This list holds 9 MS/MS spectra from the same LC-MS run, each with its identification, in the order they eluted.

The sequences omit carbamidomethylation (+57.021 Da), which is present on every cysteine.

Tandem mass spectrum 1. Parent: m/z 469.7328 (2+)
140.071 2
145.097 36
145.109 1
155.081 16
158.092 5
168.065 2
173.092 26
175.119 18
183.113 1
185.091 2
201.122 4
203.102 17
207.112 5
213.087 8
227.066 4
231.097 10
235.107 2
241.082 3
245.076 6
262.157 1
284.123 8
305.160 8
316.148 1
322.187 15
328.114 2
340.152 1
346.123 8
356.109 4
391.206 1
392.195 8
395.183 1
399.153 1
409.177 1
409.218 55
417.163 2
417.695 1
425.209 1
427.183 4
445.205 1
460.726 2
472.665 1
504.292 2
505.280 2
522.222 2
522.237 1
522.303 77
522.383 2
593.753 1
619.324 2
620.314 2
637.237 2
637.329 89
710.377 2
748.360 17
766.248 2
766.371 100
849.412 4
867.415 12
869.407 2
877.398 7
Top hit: ATEDLSFR
Confidence: confident, 99%
Theoretical neutral mass: 937.4505 Da
Protein match: Porin (B9G79_16030, A0A1Z3NC01)
Assignments: y1 +R = 175.119, y2 +F = 322.187, y3 +S = 409.218, y4 +L = 522.303, y5 +D = 637.329, y6 +E = 766.371, y7 +T = 867.415, b2 +AT = 173.092, b4 +ED = 417.163, y1-NH3 = 158.092, y2-NH3 = 305.160, y3-H2O = 391.206, y3-NH3 = 392.195, y4-H2O = 504.292, y4-NH3 = 505.280, y5-H2O = 619.324, y6-H2O = 748.360, y7-H2O = 849.412, y7-H2O++ = 425.209, b2-H2O = 155.081, b3-H2O = 284.123, b4-H2O = 399.153, a2 = 145.097, p-H2O++ = 460.726, internal-LS-H2O = 183.113, internal-LS = 201.122, internal-TE-CO = 203.102, internal-SF-CO = 207.112, internal-TE-H2O = 213.087, internal-ED-H2O = 227.066, internal-TE = 231.097, internal-SF = 235.107, internal-ED = 245.076, internal-DLS = 316.148, internal-TED-H2O = 328.114, internal-TED = 346.123

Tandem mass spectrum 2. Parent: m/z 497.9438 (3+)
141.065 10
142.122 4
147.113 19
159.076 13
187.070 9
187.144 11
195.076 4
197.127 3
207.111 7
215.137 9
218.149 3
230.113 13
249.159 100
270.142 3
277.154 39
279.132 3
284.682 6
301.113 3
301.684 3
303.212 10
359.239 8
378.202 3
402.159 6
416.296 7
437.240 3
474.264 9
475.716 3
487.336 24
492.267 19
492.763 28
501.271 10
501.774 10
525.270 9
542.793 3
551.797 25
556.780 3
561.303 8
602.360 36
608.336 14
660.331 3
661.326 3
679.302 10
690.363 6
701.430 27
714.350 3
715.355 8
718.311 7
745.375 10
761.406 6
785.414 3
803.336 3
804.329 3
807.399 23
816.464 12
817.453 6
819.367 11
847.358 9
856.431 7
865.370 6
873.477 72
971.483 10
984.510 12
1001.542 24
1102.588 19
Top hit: IYLTQGDVDAIRK
Confidence: confident, 99%
Theoretical neutral mass: 1490.8093 Da
Protein match: Tail-specific protease (B9G79_13740, A0A1Z3NAS6)
Assignments: y1 +K = 147.113, y2 +R = 303.212, y3 +I = 416.296, y4 +A = 487.336, y5 +D = 602.360, y5++ = 301.684, y6 +V = 701.430, y7 +D = 816.464, y8 +G = 873.477, y8++ = 437.240, y9 +Q = 1001.542, y9++ = 501.271, y10 +T = 1102.588, y10++ = 551.797, y11++ +L = 608.336, b2 +IY = 277.154, y9-NH3 = 984.510, y9-NH3++ = 492.763, y10-H2O++ = 542.793, a2 = 249.159, p-NH3+++ = 492.267, internal-DA-CO = 159.076, internal-DA = 187.070, internal-LT-CO = 187.144, internal-LT-H2O = 197.127, internal-LT = 215.137, internal-TQ = 230.113, internal-QGD = 301.113, internal-YLT = 378.202, internal-TQGD = 402.159, y9++ M+1 = 501.774

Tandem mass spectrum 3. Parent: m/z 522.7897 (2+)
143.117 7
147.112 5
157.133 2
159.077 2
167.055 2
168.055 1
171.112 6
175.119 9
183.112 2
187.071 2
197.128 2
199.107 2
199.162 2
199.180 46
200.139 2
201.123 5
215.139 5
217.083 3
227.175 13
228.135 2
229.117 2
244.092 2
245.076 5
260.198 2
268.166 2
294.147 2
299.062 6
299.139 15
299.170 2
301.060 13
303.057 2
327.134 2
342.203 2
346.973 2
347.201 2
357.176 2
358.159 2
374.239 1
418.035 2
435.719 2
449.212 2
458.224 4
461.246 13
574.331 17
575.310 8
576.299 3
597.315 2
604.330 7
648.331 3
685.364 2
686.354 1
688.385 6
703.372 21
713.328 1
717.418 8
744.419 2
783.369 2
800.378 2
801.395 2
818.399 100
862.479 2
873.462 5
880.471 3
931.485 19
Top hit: LLDELNATR
Confidence: confident, 99%
Theoretical neutral mass: 1043.5611 Da
Protein match: ATP-dependent RNA helicase (B9G79_16745, A0A1Z3NCA9)
Assignments: y1 +R = 175.119, y3 +AT = 347.201, y4 +N = 461.246, y5 +L = 574.331, y6 +E = 703.372, y7 +D = 818.399, y8 +L = 931.485, b2 +LL = 227.175, b3 +D = 342.203, y6-H2O = 685.364, y6-NH3 = 686.354, a2 = 199.180, internal-LN-CO = 200.139, internal-LD-CO = 201.123, internal-DE-CO = 217.083, internal-LN = 228.135, internal-LD = 229.117, internal-DE = 245.076, internal-LNA = 299.170, internal-ELN = 357.176, internal-LDE = 358.159

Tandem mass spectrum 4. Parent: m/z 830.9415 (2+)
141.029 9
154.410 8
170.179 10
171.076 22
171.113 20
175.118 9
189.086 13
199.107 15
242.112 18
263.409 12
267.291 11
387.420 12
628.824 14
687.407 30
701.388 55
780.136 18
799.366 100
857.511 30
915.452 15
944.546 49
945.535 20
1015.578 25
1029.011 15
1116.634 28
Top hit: STAPTSTASAVIAEQVK
Confidence: fairly confident, 90%
Theoretical neutral mass: 1659.8679 Da
Protein match: Uncharacterized protein (Bd3553, Q6MHI9)
Assignments: y6 = 687.407, y8 +AV = 857.511, y9 +S = 944.546, y10 +A = 1015.578, y11 +T = 1116.634, y14++ +PTS = 701.388, b2 +ST = 189.086, b2-H2O = 171.076, b3-H2O = 242.112, internal-AV = 171.113, internal-PT = 199.107

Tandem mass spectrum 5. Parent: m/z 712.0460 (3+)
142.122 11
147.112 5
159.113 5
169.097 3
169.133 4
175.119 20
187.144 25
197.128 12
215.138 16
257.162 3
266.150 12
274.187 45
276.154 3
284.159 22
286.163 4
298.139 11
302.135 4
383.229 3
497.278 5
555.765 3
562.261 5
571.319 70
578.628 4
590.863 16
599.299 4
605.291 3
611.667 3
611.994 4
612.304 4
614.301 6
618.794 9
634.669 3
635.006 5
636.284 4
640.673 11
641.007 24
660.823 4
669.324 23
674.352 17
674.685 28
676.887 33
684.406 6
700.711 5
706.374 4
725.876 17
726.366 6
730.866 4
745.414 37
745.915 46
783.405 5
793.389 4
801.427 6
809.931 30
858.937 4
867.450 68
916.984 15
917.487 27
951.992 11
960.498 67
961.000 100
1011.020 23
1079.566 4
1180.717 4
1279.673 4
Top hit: LTSVDEHGDRLNIIPAEVR
Confidence: confident, 99%
Theoretical neutral mass: 2133.1178 Da
Protein match: Cytochrome c oxidase accessory protein CcoG (B9G79_06240, A0A1Z3N6T7)
Assignments: y1 +R = 175.119, y2 +V = 274.187, y5 +PAE = 571.319, y5++ = 286.163, y6 +I = 684.406, y10 = 1180.717, y10++ = 590.863, y12++ +GD = 676.887, y13++ +H = 745.414, y14++ +E = 809.931, y15++ +D = 867.450, y16++ +V = 916.984, y17++ +S = 960.498, y17+++ = 640.673, y18++ +T = 1011.020, y18+++ = 674.352, b2 +LT = 215.138, b10++ = 555.765, b11++ +L = 612.304, b12++ +N = 669.324, b13++ +I = 725.876, y2-NH3 = 257.162, y14-NH3++ = 801.427, y15-NH3++ = 858.937, y17-NH3++ = 951.992, b2-H2O = 197.128, b3-H2O = 284.159, b4-H2O = 383.229, a2 = 187.144, p-NH3+++ = 706.374, internal-PA = 169.097, internal-PAE = 298.139, internal-SVD = 302.135, y17+++ M+1 = 641.007, y18+++ M+1 = 674.685, y13++ M+1 = 745.915, y16++ M+1 = 917.487, y17++ M+1 = 961.000

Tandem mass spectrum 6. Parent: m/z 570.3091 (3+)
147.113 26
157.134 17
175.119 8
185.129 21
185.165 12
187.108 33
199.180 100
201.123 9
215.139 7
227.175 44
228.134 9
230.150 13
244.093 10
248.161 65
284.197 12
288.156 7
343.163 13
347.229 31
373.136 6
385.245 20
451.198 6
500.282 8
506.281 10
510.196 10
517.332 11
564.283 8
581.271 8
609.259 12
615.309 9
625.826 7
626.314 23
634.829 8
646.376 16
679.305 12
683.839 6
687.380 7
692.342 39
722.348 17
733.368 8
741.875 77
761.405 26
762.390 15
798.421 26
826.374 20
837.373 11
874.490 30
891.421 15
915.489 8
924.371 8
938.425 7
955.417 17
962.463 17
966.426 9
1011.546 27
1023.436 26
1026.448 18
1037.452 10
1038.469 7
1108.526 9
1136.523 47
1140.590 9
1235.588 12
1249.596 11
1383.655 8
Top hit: ILVDQEHLDEGIVTK
Confidence: confident, 99%
Theoretical neutral mass: 1707.9043 Da
Protein match: ABC transporter ATP-binding protein (B9G79_01685, A0A1Z3ND26)
Assignments: y1 +K = 147.113, y2 +T = 248.161, y3 +V = 347.229, y5 +GI = 517.332, y6 +E = 646.376, y7 +D = 761.405, y8 +L = 874.490, y9 +H = 1011.546, y9++ = 506.281, y10 +E = 1140.590, y11++ +Q = 634.829, y12++ +D = 692.342, y13++ +V = 741.875, y14++ +L = 798.421, b2 +IL = 227.175, b11 = 1249.596, y2-H2O = 230.150, y11-H2O++ = 625.826, y11-NH3++ = 626.314, y13-NH3++ = 733.368, a2 = 199.180, internal-VT = 201.123, internal-DQ = 244.093, internal-VDQ = 343.163, internal-DQE = 373.136, internal-DQEH = 510.196

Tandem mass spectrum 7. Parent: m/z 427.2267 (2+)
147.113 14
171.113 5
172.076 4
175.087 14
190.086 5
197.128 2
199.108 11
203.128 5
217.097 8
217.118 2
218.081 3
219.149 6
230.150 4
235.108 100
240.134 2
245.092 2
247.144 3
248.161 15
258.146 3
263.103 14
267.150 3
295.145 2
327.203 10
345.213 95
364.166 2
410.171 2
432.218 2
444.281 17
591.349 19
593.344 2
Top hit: DFFVPTK
Confidence: confident, 99%
Theoretical neutral mass: 852.4382 Da
Protein match: Fibrinogen C-terminal domain-containing protein (B9G79_06395, A0A1Z3N6X0)
Assignments: y1 +K = 147.113, y2 +T = 248.161, y3 +P = 345.213, y4 +V = 444.281, y5 +F = 591.349, b2 +DF = 263.103, b3 +F = 410.171, y2-H2O = 230.150, y3-H2O = 327.203, b2-H2O = 245.092, a2 = 235.108, internal-PT-CO = 171.113, internal-VP = 197.128, internal-PT = 199.108, internal-FV-CO = 219.149, internal-FV = 247.144, internal-FF-CO = 267.150, internal-FF = 295.145

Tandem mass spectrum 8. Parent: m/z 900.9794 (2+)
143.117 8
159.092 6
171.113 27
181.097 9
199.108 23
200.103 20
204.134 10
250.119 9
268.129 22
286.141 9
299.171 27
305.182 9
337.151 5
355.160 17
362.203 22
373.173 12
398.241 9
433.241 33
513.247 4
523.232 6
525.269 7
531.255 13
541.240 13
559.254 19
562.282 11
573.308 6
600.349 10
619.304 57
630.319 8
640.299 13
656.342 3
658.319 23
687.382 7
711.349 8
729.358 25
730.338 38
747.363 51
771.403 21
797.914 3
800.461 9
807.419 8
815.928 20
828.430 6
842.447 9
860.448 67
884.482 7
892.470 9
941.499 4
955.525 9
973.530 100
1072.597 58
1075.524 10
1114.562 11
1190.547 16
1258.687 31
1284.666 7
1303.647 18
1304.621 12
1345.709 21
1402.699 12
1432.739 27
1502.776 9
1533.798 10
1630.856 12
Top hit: VAPTSSWVLIQGEAGTGK
Confidence: confident, 99%
Theoretical neutral mass: 1799.9418 Da
Protein match: Fis family transcriptional regulator (B9G79_04180, A0A1Z3N5Q4)
Assignments: y2 +GK = 204.134, y3 +T = 305.182, y4 +G = 362.203, y5 +A = 433.241, y6 +E = 562.282, y7 +G = 619.304, y8 +Q = 747.363, y9 +I = 860.448, y10 +L = 973.530, y11 +V = 1072.597, y12 +W = 1258.687, y13 +S = 1345.709, y14 +S = 1432.739, y15 +T = 1533.798, y16 +P = 1630.856, y16++ = 815.928, b2 +VA = 171.113, b7 = 729.358, b8 +V = 828.430, b9 +L = 941.499, y8-NH3 = 730.338, y9-H2O = 842.447, y10-H2O = 955.525, y16-NH3++ = 807.419, b6-H2O = 525.269, b7-H2O = 711.349, a2 = 143.117, p-NH3++ = 892.470, internal-PT-H2O = 181.097, internal-PT = 199.108, internal-PTS-H2O = 268.129, internal-PTS = 286.141, internal-IQG = 299.171, internal-PTSS = 373.173, internal-PTSSW = 559.254, internal-PTSSWV = 658.319, imm(W) = 159.092

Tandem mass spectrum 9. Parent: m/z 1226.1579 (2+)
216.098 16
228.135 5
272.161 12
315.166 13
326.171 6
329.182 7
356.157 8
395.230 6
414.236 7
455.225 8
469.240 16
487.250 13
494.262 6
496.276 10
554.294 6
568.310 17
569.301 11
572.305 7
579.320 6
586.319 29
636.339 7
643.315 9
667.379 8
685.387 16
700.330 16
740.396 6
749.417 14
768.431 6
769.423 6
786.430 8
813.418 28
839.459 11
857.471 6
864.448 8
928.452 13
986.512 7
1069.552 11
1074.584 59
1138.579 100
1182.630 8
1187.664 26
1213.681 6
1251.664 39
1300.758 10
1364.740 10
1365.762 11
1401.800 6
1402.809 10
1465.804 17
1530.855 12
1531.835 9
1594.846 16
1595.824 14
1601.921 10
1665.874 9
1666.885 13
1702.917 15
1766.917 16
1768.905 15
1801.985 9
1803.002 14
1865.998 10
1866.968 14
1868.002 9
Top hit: SAISQVVTAETLLPIDLGM(ox)TTFK
Confidence: confident, 99%
Theoretical neutral mass: 2450.2978 Da
Protein match: ATP synthase gamma chain (atpG, Q6MGM6)
Assignments: y3 +TFK = 395.230, y4 +T = 496.276, y5 +M(ox) = 643.315, y6 +G = 700.330, y7 +L = 813.418, y8 +D = 928.452, y10 +PI = 1138.579, y11 +L = 1251.664, y12 +L = 1364.740, y13 +T = 1465.804, y14 +E = 1594.846, y15 +A = 1665.874, y16 +T = 1766.917, y17 +V = 1865.998, y22++ = 1182.630, b3 +SAI = 272.161, b5 +SQ = 487.250, b6 +V = 586.319, b7 +V = 685.387, b8 +T = 786.430, b9 +A = 857.471, b10 +E = 986.512, y6-CH4SO = 636.339, y7-CH4SO = 749.417, y8-CH4SO = 864.448, y10-CH4SO = 1074.584, y11-CH4SO = 1187.664, y12-CH4SO = 1300.758, y13-CH4SO = 1401.800, y16-CH4SO = 1702.917, y17-CH4SO = 1801.985, b5-H2O = 469.240, b6-H2O = 568.310, b6-NH3 = 569.301, b7-H2O = 667.379, b8-H2O = 768.431, b9-H2O = 839.459, b11-H2O = 1069.552, internal-SQ = 216.098, internal-QV = 228.135, internal-SQV = 315.166, internal-PID = 326.171, internal-ISQ = 329.182, internal-SQVV = 414.236, y13-CH4SO M+1 = 1402.809, y15 M+1 = 1666.885, y17-CH4SO M+1 = 1803.002

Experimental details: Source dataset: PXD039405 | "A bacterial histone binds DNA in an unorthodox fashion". Sample conditions: organism: Bdellovibrio bacteriovorus; material: cells; extract: whole cell extract; method: Q Exactive, HCD, 120 min gradient. Proteins were digested with trypsin. Precursors were fragmented using HCD.